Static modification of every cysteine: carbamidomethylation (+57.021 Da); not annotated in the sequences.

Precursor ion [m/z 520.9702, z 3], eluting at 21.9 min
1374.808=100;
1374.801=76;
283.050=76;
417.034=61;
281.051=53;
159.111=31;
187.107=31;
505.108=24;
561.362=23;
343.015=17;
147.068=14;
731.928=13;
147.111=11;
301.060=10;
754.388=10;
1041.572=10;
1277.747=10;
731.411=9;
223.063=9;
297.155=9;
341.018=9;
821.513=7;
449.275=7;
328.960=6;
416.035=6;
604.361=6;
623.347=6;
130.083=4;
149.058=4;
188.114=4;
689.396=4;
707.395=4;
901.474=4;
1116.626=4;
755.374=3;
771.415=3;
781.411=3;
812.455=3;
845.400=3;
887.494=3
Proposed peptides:
  VSPAQKEFILTSLK: good, 90%
Formula: C72H121N17O21; Precursor error: -2.3 ppm; Explained intensity: 30%; Backbone bonds with an ion: 6 of 13; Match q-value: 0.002
Fragment assignments:
y12: 1374.801
a2: 159.111
b2: 187.107
y5: 561.362
y1: 147.111
y11: 1277.747
y13++: 731.411
int. PAQ: 297.155
y7: 821.513

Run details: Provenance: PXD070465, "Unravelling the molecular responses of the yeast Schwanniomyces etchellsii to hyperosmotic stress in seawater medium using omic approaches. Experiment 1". The sample: organism: Schwanniomyces etchellsii; strain: CECT 11406; material: yeast cells. Enzyme: trypsin. Measurements were performed with TripleTOF 6600+ as the instrument.